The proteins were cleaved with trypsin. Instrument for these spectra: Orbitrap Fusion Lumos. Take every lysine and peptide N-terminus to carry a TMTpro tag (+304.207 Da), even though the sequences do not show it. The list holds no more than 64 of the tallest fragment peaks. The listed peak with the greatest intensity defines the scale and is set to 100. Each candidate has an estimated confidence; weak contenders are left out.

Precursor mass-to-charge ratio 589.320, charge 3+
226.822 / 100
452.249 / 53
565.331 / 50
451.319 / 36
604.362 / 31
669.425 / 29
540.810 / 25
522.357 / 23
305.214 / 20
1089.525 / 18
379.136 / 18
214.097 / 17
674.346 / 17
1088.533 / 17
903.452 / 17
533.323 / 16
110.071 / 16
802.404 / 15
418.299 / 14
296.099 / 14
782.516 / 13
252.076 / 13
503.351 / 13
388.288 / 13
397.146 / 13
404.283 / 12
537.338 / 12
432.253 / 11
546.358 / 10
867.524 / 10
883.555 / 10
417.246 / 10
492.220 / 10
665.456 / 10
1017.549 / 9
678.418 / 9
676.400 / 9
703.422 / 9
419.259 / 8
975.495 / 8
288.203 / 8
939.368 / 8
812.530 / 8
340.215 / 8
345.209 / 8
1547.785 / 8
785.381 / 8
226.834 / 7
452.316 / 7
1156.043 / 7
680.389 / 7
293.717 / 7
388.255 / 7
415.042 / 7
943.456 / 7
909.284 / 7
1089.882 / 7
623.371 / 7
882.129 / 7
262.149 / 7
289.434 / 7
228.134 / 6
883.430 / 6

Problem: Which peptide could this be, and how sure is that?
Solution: M[Oxidation]LINATQQEELR
Confidence: 99%

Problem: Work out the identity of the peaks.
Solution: 288.203: y2+ | 305.214: whole tag | 417.246: y3+ | 452.249: b1+ | 537.338: a2+ | 565.331: b2+ | 674.346: y5+ | 678.418: b3+ | 785.381: y6-NH3+ | 802.404: y6+ | 903.452: y7+ | 1088.533: y9+

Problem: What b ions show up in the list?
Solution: b1, b2 and b3.

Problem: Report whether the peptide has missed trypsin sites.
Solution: None were missed.

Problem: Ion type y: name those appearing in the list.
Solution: y2, y3, y5, y6, y7 and y9.